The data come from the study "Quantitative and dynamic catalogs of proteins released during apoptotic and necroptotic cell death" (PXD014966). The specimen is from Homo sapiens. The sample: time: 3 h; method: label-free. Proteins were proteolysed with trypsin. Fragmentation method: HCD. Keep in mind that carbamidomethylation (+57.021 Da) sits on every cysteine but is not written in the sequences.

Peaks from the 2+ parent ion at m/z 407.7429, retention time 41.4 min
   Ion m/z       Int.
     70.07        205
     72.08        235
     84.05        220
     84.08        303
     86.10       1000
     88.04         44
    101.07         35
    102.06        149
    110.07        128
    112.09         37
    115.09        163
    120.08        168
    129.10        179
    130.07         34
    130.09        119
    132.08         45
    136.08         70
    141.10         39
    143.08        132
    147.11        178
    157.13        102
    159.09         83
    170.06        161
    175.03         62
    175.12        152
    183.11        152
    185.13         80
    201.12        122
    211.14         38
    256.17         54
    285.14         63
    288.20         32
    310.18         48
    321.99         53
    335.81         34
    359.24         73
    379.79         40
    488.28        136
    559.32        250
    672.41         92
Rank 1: AALAEALR
Probability correct: 99%
Not ruled out: n/a
PTMs: none; Elemental formula: C35H63N11O11; Intensity explained: 47%; Bond coverage: 6 of 7; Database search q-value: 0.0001; Neutral mass: 813.471 Da; Order taken from the database: none
Peak annotations:
y1	175.12
y2	288.20
y3	359.24
y4	488.28
y5	559.32
y6	672.41
b2	143.08
b3	256.17
a2	115.09
Imm-E-H2O	84.05
Imm-L/I	86.10
Imm-E	102.06
Imm-R-NH3	112.09